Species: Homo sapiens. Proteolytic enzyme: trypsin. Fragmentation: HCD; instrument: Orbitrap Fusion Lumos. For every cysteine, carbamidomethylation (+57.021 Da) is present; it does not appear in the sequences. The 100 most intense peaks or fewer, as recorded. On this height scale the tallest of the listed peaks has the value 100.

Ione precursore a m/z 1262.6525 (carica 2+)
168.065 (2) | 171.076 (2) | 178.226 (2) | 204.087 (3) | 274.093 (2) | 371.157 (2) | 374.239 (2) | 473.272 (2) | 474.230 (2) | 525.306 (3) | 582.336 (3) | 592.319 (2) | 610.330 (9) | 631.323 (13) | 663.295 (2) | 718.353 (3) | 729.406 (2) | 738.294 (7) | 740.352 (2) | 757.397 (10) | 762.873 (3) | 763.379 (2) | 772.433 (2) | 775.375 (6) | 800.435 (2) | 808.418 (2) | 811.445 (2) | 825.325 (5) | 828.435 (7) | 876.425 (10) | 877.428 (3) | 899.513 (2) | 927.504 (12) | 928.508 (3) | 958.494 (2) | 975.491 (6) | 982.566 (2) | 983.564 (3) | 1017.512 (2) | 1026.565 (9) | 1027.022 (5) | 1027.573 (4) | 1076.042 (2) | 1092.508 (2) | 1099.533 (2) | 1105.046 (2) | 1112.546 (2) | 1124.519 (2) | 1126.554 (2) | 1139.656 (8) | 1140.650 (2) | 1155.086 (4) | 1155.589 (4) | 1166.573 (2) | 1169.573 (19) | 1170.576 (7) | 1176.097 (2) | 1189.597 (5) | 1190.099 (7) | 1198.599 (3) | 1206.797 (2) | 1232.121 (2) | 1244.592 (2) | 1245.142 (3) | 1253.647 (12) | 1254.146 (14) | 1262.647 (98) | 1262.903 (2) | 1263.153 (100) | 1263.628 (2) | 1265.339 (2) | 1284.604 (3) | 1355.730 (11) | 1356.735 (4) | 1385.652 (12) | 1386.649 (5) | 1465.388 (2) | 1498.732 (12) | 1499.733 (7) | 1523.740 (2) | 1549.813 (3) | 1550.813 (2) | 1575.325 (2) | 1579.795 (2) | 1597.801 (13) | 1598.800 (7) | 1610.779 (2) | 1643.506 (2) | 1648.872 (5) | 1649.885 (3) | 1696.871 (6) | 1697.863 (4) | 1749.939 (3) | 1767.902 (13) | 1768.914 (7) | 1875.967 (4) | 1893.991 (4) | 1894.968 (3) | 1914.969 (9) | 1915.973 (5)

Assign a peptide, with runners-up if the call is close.
SKGTVHFAVVITDGHVTGSPCGGIK
Estimated confidence: firm
Not ruled out: none close

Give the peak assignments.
{"374.239": "y4", "473.272": "b5", "582.336": "a6", "592.319": "b6-H2O", "610.330": "b6", "631.323": "y6", "718.353": "y7", "729.406": "a7", "757.397": "b7", "775.375": "y8", "800.435": "a8", "828.435": "b8", "876.425": "y9", "877.428": "y9 13C", "899.513": "a9", "927.504": "b9", "928.508": "b9 13C", "975.491": "y10", "1017.512": "y20-H2O²⁺", "1026.565": "b10", "1027.573": "b10 13C", "1076.042": "b21²⁺", "1112.546": "y11", "1139.656": "b11", "1140.650": "b11 13C", "1155.086": "y23²⁺", "1155.589": "y23²⁺ 13C", "1169.573": "y12", "1170.576": "y12 13C", "1189.597": "b24²⁺", "1190.099": "b24²⁺ 13C", "1253.647": "parent-H2O²⁺", "1254.146": "parent-H2O²⁺ 13C", "1262.647": "parent²⁺", "1263.153": "parent²⁺ 13C", "1284.604": "y13", "1355.730": "b13", "1356.735": "b13 13C", "1385.652": "y14", "1386.649": "y14 13C", "1498.732": "y15", "1499.733": "y15 13C", "1549.813": "b15", "1550.813": "b15 13C", "1579.795": "y16-H2O", "1597.801": "y16", "1598.800": "y16 13C", "1648.872": "b16", "1649.885": "b16 13C", "1696.871": "y17", "1697.863": "y17 13C", "1749.939": "b17", "1767.902": "y18", "1768.914": "y18 13C", "1875.967": "b19-H2O", "1893.991": "b19", "1914.969": "y19", "1915.973": "y19 13C"}